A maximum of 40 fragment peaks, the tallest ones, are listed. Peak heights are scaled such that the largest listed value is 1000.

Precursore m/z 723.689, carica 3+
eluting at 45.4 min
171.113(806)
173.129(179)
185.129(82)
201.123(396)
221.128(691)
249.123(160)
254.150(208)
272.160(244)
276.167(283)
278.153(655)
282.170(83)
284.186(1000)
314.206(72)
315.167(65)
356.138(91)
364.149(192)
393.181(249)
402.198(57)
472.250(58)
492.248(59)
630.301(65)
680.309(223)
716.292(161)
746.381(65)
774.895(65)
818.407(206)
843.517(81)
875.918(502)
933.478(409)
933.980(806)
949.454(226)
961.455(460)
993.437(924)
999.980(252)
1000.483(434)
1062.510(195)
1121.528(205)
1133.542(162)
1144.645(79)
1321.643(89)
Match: AVTFDSGGLSLKPTDGMVDMK
Probability correct: 99%
Chemical formula: C93H153N23O32S2 | Calculated monoisotopic mass: 2168.0493 Da | Explained intensity: 64% | Bonds covered: 13 of 20 | Measured neutral mass: 2168.045 Da
Annotation:
m/z 278.153: y2+
m/z 393.181: y3+
m/z 492.248: y4+
m/z 680.309: y6+
m/z 993.437: y9+
m/z 1121.528: y10+
m/z 1321.643: y12+
m/z 746.381: y14++
m/z 774.895: y15++
m/z 818.407: y16++
m/z 875.918: y17++
m/z 949.454: y18++
m/z 999.980: y19++
m/z 171.113: b2+
m/z 272.160: b3+
m/z 254.150: b3-H2O+
m/z 173.129: internal VT-CO
m/z 201.123: internal VT
m/z 221.128: internal TF-CO
m/z 249.123: internal TF
m/z 314.206: internal LSL
m/z 315.167: internal SGGL
m/z 364.149: internal TFD
m/z 1000.483: y19++ M+1

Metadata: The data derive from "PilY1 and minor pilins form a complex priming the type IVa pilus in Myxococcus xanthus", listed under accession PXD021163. Sample: Myxococcus xanthus DK 1622. Sample conditions: strain: DK1622 derivative. Digested with trypsin. The data come from Q Exactive.